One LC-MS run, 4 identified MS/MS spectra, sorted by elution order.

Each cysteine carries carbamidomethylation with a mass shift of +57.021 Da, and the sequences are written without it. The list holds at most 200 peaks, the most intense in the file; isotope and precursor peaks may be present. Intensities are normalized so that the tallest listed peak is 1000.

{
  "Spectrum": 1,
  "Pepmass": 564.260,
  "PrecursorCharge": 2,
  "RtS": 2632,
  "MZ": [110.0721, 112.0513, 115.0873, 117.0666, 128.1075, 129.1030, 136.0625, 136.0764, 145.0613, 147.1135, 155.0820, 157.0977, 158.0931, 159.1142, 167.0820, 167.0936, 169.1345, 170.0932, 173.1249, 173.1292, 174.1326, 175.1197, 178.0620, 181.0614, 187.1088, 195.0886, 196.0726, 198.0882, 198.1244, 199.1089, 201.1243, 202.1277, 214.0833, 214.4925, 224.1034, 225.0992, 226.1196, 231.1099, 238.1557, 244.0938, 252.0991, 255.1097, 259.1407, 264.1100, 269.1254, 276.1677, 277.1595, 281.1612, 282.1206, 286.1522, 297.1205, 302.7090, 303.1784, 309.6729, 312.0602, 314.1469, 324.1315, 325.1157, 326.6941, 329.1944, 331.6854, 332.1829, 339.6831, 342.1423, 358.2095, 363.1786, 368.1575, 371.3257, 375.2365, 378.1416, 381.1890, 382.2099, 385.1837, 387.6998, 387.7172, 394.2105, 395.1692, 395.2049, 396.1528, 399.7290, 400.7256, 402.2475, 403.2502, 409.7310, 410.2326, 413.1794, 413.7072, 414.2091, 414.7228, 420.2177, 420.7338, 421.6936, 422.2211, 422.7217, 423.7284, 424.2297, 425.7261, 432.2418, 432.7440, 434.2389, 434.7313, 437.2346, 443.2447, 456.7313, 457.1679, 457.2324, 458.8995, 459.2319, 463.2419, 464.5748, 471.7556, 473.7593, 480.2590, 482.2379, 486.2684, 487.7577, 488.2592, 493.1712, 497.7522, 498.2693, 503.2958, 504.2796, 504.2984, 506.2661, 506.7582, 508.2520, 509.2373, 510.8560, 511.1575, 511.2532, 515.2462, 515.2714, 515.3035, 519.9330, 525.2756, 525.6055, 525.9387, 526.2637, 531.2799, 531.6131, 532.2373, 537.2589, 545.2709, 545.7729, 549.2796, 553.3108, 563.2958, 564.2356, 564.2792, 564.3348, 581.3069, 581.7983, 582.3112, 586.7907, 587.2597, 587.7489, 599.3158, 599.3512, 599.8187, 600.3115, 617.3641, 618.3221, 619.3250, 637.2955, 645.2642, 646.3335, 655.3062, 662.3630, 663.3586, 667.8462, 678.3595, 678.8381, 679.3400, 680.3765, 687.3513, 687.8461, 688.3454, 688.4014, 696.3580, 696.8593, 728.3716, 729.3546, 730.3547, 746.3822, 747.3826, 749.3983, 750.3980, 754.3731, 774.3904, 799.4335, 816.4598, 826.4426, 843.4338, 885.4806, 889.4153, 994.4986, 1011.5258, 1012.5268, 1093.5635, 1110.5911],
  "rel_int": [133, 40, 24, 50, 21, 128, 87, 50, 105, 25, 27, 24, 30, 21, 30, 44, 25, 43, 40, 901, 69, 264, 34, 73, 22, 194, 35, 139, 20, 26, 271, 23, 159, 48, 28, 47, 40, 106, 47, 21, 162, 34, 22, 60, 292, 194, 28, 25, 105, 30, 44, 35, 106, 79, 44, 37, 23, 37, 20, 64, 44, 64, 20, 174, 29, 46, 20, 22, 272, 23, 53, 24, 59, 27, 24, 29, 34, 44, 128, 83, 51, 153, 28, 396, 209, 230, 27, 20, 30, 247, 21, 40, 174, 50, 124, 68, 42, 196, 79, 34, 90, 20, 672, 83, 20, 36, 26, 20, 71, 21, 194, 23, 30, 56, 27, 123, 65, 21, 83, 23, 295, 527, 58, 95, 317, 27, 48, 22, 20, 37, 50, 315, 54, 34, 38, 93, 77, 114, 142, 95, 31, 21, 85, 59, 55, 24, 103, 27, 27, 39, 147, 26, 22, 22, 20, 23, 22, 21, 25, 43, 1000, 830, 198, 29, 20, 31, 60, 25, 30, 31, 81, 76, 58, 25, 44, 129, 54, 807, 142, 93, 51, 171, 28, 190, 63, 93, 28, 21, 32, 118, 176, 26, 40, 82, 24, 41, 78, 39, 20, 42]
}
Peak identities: 175.1197 y1 | 276.1677 y2 | 375.2365 y3 | 504.2796 y4 | 617.3641 y5 | 688.4014 y6 | 816.4598 y7 | 145.0613 b2 | 312.0602 b3 | 511.1575 b5 | 158.0931 y1-NH3 | 259.1407 y2-NH3 | 358.2095 y3-NH3 | 486.2684 y4-H2O | 599.3512 y5-H2O | 799.4335 y7-NH3 | 399.7290 y7-H2O^2 | 885.4806 y8-H3PO4 | 443.2447 y8-H3PO4^2 | 471.7556 y9-H3PO4^2 | 214.0833 b3-H3PO4 | 342.1423 b4-H3PO4 | 413.1794 b5-H3PO4 | 526.2637 b6-H3PO4 | 655.3062 b7-H3PO4 | 754.3731 b8-H3PO4 | 117.0666 a2 | 515.2714 p-H3PO4^2
Peptide candidates: {"SGS(+79.97)QALEVTR": "99%"}
Backbone bonds with an ion: 8 of 9
Taxon: Homo sapiens
Neutral mass: 1126.505 Da

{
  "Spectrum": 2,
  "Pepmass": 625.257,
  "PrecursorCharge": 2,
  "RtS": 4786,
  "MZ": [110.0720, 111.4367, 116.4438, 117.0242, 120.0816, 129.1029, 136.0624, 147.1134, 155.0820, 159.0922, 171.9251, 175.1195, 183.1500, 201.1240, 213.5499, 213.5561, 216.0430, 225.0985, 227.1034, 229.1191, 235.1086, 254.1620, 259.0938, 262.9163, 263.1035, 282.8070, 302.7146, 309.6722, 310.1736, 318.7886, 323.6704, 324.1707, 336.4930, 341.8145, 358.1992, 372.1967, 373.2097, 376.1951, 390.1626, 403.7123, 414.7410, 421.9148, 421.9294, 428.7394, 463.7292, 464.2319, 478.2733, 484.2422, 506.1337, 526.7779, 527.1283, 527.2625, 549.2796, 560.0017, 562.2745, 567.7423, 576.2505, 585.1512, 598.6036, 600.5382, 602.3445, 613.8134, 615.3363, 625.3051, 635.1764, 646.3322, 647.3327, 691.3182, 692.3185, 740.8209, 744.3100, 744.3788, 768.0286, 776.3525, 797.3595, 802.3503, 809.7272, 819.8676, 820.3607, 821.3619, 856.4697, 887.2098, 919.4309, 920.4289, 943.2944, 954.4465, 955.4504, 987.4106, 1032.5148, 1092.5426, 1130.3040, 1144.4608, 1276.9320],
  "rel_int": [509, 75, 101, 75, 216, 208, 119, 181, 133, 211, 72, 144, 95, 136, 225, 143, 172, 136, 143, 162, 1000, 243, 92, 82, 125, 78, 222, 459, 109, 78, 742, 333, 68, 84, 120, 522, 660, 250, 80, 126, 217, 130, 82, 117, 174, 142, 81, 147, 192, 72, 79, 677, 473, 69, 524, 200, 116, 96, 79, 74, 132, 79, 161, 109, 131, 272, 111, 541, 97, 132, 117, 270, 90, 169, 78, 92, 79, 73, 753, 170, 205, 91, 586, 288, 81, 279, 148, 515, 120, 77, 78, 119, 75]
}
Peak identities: 147.1134 y1 | 373.2097 y3 | 615.3363 y5 | 744.3788 y6 | 987.4106 y7 | 567.7423 y8^2 | 263.1035 b2 | 506.1337 b3 | 635.1764 b4 | 129.1029 y1-H2O | 484.2422 y4-H2O | 235.1086 a2 | 120.0816 imm. F | 216.0430 imm. Y(ph)
Peptide candidates: {"DFY(+79.97)ELEPEK": "99%"}
Backbone bonds with an ion: 6 of 8
Taxon: Homo sapiens
Neutral mass: 1248.499 Da

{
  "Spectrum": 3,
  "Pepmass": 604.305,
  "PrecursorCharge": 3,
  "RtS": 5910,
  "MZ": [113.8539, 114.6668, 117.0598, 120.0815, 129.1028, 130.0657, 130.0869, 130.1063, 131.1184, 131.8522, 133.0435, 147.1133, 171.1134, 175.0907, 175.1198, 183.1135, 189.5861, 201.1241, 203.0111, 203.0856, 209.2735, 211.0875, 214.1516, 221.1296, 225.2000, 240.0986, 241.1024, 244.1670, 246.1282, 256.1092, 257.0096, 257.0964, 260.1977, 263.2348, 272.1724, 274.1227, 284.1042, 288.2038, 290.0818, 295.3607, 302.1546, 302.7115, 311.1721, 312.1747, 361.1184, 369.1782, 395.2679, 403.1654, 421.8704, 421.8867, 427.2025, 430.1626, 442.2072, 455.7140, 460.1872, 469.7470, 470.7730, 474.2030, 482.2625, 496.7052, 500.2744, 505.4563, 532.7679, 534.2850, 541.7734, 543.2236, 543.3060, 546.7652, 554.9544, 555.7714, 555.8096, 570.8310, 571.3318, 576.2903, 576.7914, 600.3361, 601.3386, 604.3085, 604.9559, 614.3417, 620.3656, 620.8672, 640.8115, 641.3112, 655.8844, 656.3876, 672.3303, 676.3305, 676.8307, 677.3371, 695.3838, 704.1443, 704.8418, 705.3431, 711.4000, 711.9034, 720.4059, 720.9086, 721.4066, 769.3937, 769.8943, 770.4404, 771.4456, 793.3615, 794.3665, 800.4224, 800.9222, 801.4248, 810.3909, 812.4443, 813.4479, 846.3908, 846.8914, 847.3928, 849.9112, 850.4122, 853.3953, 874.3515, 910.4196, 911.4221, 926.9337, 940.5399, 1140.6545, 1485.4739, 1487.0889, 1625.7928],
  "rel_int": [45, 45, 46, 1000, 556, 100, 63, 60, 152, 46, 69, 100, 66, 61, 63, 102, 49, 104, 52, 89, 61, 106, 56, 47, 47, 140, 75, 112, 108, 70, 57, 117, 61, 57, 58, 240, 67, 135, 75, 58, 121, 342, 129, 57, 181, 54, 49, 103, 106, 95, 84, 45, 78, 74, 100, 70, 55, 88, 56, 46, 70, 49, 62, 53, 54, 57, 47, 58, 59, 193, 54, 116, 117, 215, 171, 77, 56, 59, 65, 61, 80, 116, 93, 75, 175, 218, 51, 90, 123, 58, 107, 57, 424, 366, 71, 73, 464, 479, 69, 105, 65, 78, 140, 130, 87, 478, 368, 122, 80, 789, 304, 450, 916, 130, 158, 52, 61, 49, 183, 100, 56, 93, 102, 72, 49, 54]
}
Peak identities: 175.1198 y1 | 288.2038 y2 | 910.4196 y7 | 455.7140 y7^2 | 769.3937 y13^2 | 274.1227 b2 | 403.1654 b3 | 474.2030 b4 | 543.3060 y4-H3PO4 | 614.3417 y5-H3PO4 | 812.4443 y7-H3PO4 | 940.5399 y8-H3PO4 | 470.7730 y8-H3PO4^2 | 1140.6545 y10-H3PO4 | 570.8310 y10-H3PO4^2 | 620.3656 y11-H3PO4^2 | 655.8844 y12-H3PO4^2 | 720.4059 y13-H3PO4^2 | 800.4224 y14-H3PO4^2 | 256.1092 b2-H2O | 246.1282 a2 | 361.1184 internal-CEA | 460.1872 internal-CEAV | 133.0435 imm. C(cam) | 571.3318 y10-H3PO4^2 13C | 620.8672 y11-H3PO4^2 13C | 656.3876 y12-H3PO4^2 13C | 720.9086 y13-H3PO4^2 13C | 721.4066 y13-H3PO4^2 13C2 | 769.8943 y13^2 13C | 800.9222 y14-H3PO4^2 13C | 801.4248 y14-H3PO4^2 13C2 | 813.4479 y7-H3PO4 13C | 911.4221 y7 13C
Peptide candidates: {"ICEAVSLKPTAWS(+79.97)LR": "95%"}
Backbone bonds with an ion: 6 of 14
Taxon: Homo sapiens
Neutral mass: 1809.893 Da

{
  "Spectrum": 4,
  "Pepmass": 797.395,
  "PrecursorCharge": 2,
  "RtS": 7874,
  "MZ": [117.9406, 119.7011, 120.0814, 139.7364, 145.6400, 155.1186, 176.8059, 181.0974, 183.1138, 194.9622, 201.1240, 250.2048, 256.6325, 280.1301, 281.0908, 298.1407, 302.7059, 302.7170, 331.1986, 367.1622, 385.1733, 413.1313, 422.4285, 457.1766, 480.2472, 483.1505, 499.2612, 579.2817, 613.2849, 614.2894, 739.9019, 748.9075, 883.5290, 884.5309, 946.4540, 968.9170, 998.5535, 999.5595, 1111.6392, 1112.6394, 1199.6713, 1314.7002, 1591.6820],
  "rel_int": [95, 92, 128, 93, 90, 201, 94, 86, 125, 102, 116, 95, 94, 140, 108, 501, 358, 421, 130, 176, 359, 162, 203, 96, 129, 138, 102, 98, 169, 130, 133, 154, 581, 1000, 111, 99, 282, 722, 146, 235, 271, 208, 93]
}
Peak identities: 331.1986 y3 | 883.5290 y9 | 998.5535 y10 | 1111.6392 y11 | 281.0908 b2 | 483.1505 b4 | 183.1138 b2-H3PO4 | 298.1407 b3-H3PO4 | 385.1733 b4-H3PO4 | 613.2849 b6-H3PO4 | 614.2894 b6-H3PO4 13C
Peptide candidates: {"S(+79.97)LDSLDPAGLLTSPK": "90%"}
Backbone bonds with an ion: 5 of 14
Taxon: Homo sapiens
Neutral mass: 1592.775 Da

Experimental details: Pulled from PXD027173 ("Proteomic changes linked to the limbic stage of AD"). The sample was sourced from Homo sapiens. Cryostat sections lysed in SDS/DTT, alkylated, ethanol precipitated; lysines chemically acetylated with NAS-d3 for global/acetylome, or Fe(III)-IMAC phosphopeptide enrichment; tryptic digestion; nanoLC C18 on Q Exactive HF-X, top20 or top15 DDA. Recorded for this sample: material: brain tissue, perirhinal cortex; clinical group: Alzheimer's disease (Braak stage III-IV); extract: Fe(III)-IMAC phosphopeptide enrichment. The digest was prepared with trypsin. The fragmentation method was HCD.